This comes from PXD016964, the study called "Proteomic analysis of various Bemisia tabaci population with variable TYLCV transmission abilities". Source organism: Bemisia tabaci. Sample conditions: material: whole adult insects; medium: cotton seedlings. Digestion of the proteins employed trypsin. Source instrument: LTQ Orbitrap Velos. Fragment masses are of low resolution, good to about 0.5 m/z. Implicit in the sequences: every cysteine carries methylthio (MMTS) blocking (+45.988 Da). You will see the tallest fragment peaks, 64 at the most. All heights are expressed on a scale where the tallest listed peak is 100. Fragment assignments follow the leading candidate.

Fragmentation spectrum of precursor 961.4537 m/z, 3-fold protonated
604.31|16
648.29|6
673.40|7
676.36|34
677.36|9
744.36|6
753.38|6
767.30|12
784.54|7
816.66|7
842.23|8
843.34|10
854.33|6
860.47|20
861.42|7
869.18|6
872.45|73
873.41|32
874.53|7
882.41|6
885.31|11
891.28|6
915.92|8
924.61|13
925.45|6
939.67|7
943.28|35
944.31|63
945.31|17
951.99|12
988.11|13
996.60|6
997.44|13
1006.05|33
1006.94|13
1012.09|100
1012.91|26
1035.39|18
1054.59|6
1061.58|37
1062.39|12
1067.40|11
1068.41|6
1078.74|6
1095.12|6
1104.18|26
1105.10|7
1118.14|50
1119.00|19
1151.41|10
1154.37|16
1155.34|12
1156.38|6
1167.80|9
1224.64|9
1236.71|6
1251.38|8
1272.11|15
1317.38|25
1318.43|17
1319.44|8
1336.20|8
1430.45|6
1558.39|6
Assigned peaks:
mz,ion
676.36,y5+
872.45,y7+ +PV
1035.39,y8+ +Y
1012.09,y17++
1061.58,y18++ +V
1118.14,y19++ +L
1167.80,y20++ +V
1224.64,y21++ +N
648.29,b6+
860.47,b8+ +LV
924.61,b17++
1006.05,b18++ +Y
1054.59,b19++ +P
1104.18,b20++ +V
744.36,b7-NH3+
843.34,b8-NH3+
1095.12,b20-H2O++
1272.11,b23-H2O++
997.44,b18-NH3++ or b18-H2O++
861.42,b8+ iso1
873.41,y7+ iso1
Rank 1: SSEMNVLVPKPNGDYSEYPVPEQFR [high]
Molecular formula: C128H192N32O42S
Calculated mass: 2881.3593 Da
Protein match: Adenylyl cyclase-associated protein (BEMITA_LOCUS1796, A0A9P0A2S8)
Protein positions: 376-400
Organism: Bemisia tabaci
Residues the ladder does not order: S1-M4, P9-E17, P21-R25